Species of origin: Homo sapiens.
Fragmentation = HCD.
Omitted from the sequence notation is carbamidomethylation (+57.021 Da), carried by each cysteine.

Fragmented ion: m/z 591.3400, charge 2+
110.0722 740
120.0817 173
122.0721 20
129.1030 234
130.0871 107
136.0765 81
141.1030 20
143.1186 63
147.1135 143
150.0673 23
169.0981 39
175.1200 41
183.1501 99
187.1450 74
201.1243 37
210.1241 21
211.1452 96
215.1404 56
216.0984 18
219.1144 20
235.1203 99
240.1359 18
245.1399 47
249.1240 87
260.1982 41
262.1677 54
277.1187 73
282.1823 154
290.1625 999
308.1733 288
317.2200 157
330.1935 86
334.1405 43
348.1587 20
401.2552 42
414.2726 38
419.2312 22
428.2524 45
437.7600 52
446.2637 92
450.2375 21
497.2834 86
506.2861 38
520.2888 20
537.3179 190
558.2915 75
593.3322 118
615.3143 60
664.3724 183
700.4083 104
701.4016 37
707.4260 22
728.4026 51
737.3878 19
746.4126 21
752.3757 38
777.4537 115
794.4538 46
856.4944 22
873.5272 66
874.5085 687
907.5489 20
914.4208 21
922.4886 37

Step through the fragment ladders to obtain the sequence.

The precursor ion at m/z 591.3400 carries charge 2+, so its neutral mass is 1180.665 Da.

Reading from the C-terminal end, the y series starts at water plus a proton (19.018):
y1 147.1135: +128.0957 = K
y2 260.1982: +113.0847 = L/I
y3 317.2200: +57.0218 = G
y4 446.2637: +129.0437 = perhaps E
y5 593.3322: +147.0685 = F
y6 664.3724: +71.0402 = A
y7 777.4537: +113.0813 = L/I
y8 874.5085: +97.0548 = P
End of the y ladder to MH+: 307.16 = an unassigned stretch

b series read N-terminus first; origin at a proton (1.007):
b(n) 308.1733: +307.1660 = an unassigned stretch
b(n) 922.4886: +614.3153 = an unassigned stretch
The whole peptide (MH+ - H2O) lies 241.17 above the last b ion, matching a gap, perhaps K + L/I

Sequence with mass gaps: [307.1660 Da]PLAF[129.0437 Da]GLK. L = Leu or Ile.

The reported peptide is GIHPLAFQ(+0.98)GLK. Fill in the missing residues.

The gap of 307.1660 is GIH, calculated 307.164.
The gap of 129.0437 is Q(+0.98), calculated 129.043.
Peptide mass: 1180.660 Da (calculated).

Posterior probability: 99%
Matched peaks:
* 110.0722 = immonium H
* 120.0817 = immonium F
* 129.1030 = y1-H2O
* 130.0871 = y1-NH3
* 143.1186 = a2
* 147.1135 = y1
* 183.1501 = PL-CO internal
* 211.1452 = PL internal
* 219.1144 = AF internal
* 235.1203 = HP internal
* 249.1240 = FQ(+0.98)-CO internal
* 260.1982 = y2
* 277.1187 = FQ(+0.98) internal
* 282.1823 = PLA internal
* 290.1625 = b3-H2O
* 308.1733 = b3
* 317.2200 = y3
* 334.1405 = FQ(+0.98)G internal
* 348.1587 = AFQ(+0.98) internal
* 428.2524 = y4-H2O
* 437.7600 = y8^2+
* 446.2637 = y4
* 506.2861 = y9^2+
* 558.2915 = PLAFQ(+0.98) internal
* 593.3322 = y5
* 615.3143 = PLAFQ(+0.98)G internal
* 664.3724 = y6
* 777.4537 = y7
* 874.5085 = y8
* 922.4886 = b9